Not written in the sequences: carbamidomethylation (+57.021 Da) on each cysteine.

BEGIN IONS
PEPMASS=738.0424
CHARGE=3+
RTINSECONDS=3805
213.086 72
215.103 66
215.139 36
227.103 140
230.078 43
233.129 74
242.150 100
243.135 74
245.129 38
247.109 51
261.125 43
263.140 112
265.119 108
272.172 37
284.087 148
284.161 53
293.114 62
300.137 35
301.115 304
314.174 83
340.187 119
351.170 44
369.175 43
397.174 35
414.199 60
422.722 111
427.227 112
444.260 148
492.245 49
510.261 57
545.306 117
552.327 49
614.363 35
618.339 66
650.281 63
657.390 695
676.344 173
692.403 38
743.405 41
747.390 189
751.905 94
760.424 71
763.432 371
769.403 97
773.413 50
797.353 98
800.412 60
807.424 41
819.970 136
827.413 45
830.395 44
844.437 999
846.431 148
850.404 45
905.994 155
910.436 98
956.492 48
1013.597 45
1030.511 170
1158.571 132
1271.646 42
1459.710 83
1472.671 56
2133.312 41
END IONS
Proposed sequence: GNELPELSTLQWPAMTPTAR (99%)
Precursor error: +2.7 ppm | Backbone bonds with an ion: 10 of 19 | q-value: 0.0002
Assignments:
TL internal 215.139
PE internal 227.103
LQ internal 242.150
EL internal 243.135
b3-NH3 284.087
PAM internal 300.137
b3 301.115
ELP internal 340.187
b4-NH3 397.174
b4 414.199
y8^2+ 422.722
y4-NH3 427.227
y4 444.260
y5 545.306
y6 676.344
y7 747.390
y8-NH3 827.413
y8 844.437
y17^2+ 956.492
y9 1030.511
y10 1158.571
y11 1271.646

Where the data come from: This sample is of Galleria mellonella origin. Saliva diluted in Tris-Cl/NaCl/DTT/glycerol buffer; tryptic peptides separated on Easy-nLC 1000 with PepMap C18 (15 cm), 60 min gradient; Q Exactive HF, data-dependent top-15 HCD, positive mode; Sequest/Proteome Discoverer search. Conditions of this sample: material: saliva; time: larva; medium: beeswax. Enzyme: trypsin. The instrument in this experiment was Q Exactive HF.